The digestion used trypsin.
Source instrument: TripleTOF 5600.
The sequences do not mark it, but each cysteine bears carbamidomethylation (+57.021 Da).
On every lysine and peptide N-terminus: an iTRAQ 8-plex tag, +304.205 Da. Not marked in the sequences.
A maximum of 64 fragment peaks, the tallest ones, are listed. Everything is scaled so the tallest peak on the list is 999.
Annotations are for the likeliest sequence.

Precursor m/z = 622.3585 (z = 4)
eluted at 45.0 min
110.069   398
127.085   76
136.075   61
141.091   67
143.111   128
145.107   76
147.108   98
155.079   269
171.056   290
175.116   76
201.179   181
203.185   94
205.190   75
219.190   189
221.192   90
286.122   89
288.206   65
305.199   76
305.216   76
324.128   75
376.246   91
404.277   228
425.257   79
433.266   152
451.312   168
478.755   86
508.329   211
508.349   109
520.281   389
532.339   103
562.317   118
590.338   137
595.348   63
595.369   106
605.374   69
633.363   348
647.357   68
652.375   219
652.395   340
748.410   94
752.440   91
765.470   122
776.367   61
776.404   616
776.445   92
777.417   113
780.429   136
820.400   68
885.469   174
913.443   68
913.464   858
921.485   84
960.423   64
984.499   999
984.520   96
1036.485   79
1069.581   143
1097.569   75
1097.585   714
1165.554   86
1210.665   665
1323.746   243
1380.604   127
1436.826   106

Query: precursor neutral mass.
2485.405 Da, which is the difference m/z − 1.00728 multiplied by 4.

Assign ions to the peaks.
451.312 → y1 +K
508.329 → y2 +G
595.369 → y3 +S
652.395 → y4 +G
765.470 → y5 +L
404.277 → b1 +V
590.338 → b3 +GE
647.357 → b4 +G
776.404 → b5 +E
913.464 → b6 +H
984.499 → b7 +A
1097.585 → b8 +I
1210.665 → b9 +L
1323.746 → b10 +L
1436.826 → b11 +L
748.410 → a5
885.469 → a6
1069.581 → a8
127.085 → int. PG-CO
155.079 → int. PG
286.122 → int. PGM
324.128 → int. GEH
110.069 → imm. H

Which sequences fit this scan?
VGEGEHAILLLPGMLGSGK, 0.99

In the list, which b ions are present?
b1, b3, b4, b5, b6, b7, b8, b9, b10 and b11.

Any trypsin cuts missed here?
No missed sites.

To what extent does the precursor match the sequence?
The mass error is -5.6 ppm, as the calculated m/z is 622.3620.